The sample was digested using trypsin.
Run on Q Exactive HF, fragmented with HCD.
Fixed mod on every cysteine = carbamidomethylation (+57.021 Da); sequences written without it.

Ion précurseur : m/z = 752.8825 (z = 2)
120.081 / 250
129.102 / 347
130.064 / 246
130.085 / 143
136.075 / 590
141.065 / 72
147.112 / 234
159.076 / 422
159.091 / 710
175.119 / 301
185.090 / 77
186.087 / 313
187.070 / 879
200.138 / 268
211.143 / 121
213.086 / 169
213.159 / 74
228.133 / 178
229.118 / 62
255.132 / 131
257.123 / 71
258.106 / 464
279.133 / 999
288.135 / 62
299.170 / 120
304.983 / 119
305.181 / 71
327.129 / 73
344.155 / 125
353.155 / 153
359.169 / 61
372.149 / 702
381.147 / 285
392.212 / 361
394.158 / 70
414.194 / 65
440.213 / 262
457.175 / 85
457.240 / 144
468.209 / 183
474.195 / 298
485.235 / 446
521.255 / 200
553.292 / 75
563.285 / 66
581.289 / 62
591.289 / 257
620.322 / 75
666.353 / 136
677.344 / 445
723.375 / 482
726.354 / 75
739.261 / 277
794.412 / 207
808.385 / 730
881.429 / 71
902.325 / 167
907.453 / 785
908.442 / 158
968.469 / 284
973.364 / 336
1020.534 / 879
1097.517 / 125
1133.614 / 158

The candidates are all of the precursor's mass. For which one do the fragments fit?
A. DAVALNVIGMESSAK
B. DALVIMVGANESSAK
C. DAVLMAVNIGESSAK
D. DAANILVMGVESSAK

Result: D, DAANILVMGVESSAK. b and y ions matched to peaks: 5 for A, 5 for B, 5 for C and 14 for D.

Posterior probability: 0.99
Assignments: 129.102: y1-H2O, 130.085: y1-NH3, 147.112: y1, 159.076: a2, 186.087: AN internal, 187.070: b2, 200.138: y2-H2O, 213.159: LV internal, 228.133: NI internal, 229.118: VE internal, 257.123: AAN internal, 258.106: b3, 288.135: VMG internal, 299.170: ANI internal, 305.181: y3, 344.155: a4, 372.149: b4, 392.212: y4, 457.240: a5, 468.209: b5-NH3, 485.235: b5, 521.255: y5, 581.289: b6-NH3, 620.322: y6, 677.344: y7, 808.385: y8, 907.453: y9, 1020.534: y10, 1133.614: y11